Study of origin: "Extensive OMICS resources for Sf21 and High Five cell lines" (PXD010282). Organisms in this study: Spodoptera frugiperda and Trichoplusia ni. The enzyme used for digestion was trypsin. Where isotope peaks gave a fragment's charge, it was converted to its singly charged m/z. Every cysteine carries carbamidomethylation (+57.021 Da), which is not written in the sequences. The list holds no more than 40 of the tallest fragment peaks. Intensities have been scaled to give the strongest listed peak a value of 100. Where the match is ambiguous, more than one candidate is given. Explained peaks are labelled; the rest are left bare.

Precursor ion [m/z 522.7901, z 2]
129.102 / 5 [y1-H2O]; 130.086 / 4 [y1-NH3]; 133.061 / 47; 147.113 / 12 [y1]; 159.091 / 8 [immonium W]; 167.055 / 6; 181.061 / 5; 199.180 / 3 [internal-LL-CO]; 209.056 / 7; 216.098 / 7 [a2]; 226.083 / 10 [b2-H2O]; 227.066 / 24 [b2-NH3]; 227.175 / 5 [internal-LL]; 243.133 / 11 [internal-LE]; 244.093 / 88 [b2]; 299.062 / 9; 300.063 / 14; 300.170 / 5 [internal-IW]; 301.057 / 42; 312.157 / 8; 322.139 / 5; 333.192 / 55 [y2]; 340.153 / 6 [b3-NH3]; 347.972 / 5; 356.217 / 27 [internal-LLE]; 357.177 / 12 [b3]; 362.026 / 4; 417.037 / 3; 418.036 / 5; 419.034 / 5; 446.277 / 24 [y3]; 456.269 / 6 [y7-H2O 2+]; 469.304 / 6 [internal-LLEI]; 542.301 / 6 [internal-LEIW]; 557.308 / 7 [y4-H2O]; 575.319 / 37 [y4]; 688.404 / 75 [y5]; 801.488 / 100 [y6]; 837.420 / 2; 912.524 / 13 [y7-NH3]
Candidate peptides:
1. DQLLEIWK (high)
PTMs: none | Bond coverage: 6 of 7